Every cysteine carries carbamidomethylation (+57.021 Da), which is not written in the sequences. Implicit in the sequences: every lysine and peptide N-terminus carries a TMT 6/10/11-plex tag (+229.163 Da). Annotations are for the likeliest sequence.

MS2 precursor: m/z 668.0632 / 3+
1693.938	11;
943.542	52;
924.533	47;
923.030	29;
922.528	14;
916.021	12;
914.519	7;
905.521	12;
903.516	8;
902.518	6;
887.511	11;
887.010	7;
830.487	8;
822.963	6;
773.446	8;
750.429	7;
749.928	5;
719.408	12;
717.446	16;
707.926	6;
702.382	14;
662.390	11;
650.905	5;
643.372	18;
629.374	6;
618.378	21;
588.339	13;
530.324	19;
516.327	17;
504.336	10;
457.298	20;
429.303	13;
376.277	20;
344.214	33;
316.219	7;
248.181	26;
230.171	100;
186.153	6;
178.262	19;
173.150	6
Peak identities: tag ion = 230.171; a1 = 316.219; b1 = 344.214; y1 = 376.277; a2 = 429.303; b2 = 457.298; y2 = 504.336; b5^2+ = 530.324; b3 = 588.339; y3 = 618.378; b7^2+ = 643.372; y7^2+ = 650.905; parent-17^3+ = 662.390; b4 = 702.382; y8^2+ = 707.926; y4 = 717.446; b9^2+ = 749.928; b9^2+ 13C = 750.429; y9^2+ = 773.446; y6 = 943.542
Best candidate: NIMNKPEVNQK - near certain
Modified residues: only the fixed ones
Monoisotopic mass: 2001.1650 Da
Explained intensity: 60%
Backbone bonds with an ion: 9 of 10
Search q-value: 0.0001
Species: Cricetulus griseus
Observed mass: 2001.168 Da
Order not fixed by the main ion series: P6-E7

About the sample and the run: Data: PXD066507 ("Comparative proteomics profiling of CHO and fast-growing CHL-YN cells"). The biological material was derived from Cricetulus griseus. Sample details: tmt channels: CHO-K1-IgG cells, CHL-YN-IgG cells, lung tissue (triplicates); fraction: 24. The digesting enzyme was trypsin. Tandem mass spectra were obtained on Orbitrap Fusion Lumos by means of HCD fragmentation.